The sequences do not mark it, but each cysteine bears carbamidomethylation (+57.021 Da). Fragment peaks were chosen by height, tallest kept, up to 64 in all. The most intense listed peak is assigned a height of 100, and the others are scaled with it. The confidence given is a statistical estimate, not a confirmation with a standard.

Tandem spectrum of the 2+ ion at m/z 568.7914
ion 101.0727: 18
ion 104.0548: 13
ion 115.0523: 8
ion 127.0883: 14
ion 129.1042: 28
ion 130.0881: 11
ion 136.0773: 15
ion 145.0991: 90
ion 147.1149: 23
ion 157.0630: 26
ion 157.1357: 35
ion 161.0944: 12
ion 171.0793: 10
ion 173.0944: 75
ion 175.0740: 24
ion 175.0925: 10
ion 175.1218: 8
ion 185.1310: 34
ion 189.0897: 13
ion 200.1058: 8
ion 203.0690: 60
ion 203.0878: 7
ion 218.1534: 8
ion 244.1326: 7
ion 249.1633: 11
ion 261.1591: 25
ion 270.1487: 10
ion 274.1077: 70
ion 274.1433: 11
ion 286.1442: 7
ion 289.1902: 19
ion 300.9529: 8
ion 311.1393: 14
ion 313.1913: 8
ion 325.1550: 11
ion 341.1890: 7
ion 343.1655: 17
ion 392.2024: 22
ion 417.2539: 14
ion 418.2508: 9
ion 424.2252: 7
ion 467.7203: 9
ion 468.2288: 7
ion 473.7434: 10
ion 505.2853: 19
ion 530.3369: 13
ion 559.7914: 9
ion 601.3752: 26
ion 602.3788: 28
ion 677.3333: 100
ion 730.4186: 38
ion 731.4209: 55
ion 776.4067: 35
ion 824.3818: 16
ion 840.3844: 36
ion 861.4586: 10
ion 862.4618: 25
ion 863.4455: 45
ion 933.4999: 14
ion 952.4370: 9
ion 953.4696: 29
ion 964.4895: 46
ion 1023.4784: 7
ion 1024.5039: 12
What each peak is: 104.0548 M immonium, 129.1042 y1-18, 130.0881 y1-17, 145.0991 a2, 147.1149 y1, 173.0944 b2, 244.1326 y2-17, 261.1591 y2, 274.1433 b3, 286.1442 internal GDI, 343.1655 b4-18, 392.2024 y3, 473.7434 y9-18^2, 505.2853 y4, 559.7914 precursor-18^2, 677.3333 y6, 776.4067 y7, 863.4455 y8, 964.4895 y9
Best match: TATSVGDIMNK
Est. probability: 0.99
Alternative assignments: -
Modified residues: none; Calculated mass: 1135.5543 Da; Share of listed intensity explained: 42%; Backbone bonds with an ion: 8 of 10; From protein: Quaternary amine transport ATP-binding protein (RAK27_17090, A0AAW9JUZ1); Residues whose order the peaks leave open: T1-A2, G6-D7
Probably co-isolated: SDAMEAIQAAK (2+), giving 203.0690 b2, 218.1534 y2, 274.1077 b3, 289.1902 y3, 417.2539 y4, 530.3369 y5, 601.3752 y6, 730.4186 y7, 861.4586 y8

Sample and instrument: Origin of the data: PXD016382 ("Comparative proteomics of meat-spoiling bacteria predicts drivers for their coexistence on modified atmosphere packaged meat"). The sample: material: bacterial cells; medium: meat simulation medium; time: exponential growth phase. Digestion was done with trypsin. For these measurements the instrument was Q Exactive HF-X and fragmentation was done by HCD.